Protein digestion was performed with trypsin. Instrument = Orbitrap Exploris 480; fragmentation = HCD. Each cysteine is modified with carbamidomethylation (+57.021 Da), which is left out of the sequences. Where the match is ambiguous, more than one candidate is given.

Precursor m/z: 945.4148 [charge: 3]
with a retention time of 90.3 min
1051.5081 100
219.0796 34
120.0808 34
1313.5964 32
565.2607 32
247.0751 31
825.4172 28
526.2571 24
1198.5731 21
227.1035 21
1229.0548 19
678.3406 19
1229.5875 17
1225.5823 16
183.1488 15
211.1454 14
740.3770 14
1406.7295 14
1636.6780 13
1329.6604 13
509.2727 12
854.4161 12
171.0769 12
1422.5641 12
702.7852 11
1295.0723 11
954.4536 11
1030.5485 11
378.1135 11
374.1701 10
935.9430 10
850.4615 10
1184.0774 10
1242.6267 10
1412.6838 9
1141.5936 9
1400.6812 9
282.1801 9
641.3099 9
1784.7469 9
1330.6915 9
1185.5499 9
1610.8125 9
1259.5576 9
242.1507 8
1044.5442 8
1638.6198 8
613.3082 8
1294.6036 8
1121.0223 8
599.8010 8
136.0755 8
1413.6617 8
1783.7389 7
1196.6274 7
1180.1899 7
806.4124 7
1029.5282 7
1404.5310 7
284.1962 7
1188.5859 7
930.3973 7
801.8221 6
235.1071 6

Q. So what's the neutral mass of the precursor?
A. By the relation M = (m/z − 1.00728) × 3, M is 2833.223 Da.

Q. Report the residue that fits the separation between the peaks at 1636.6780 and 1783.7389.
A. A difference of 147.0609 is observed; it matches phenylalanine (F), residue mass 147.0684.

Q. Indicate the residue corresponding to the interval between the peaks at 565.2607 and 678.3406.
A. With a residue mass of 113.0841, leucine or isoleucine (L/I) matches the gap of 113.0799.

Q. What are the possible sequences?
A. DMMSEIDRDGNGTVDFPEFLGMMAR
Estimated probability: 99%

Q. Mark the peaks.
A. 120.0808 -> imm(F), 219.0796 -> a2, 227.1035 -> int. PE, 247.0751 -> b2, 374.1701 -> int. FPE, 378.1135 -> b3, 526.2571 -> y9^2, 565.2607 -> y5, 599.8010 -> y10^2, 678.3406 -> y6, 702.7852 -> b13-H2O^2, 825.4172 -> y7, 954.4536 -> y8, 1051.5081 -> y9, 1121.0223 -> y20^2, 1185.5499 -> y21^2, 1198.5731 -> y10, 1229.0548 -> y22^2, 1294.6036 -> y23^2, 1313.5964 -> y11, 1404.5310 -> b13-H2O, 1412.6838 -> y12, 1422.5641 -> b13, 1636.6780 -> b15, 1783.7389 -> b16, 1784.7469 -> b16 M+1
Probably mixed in: NPNAMLVNLEEPLASTYQDILYQAK (3+), giving 509.2727 -> y4, 641.3099 -> b6, 740.3770 -> b7, 854.4161 -> b8, 1141.5936 -> y9, 1225.5823 -> b11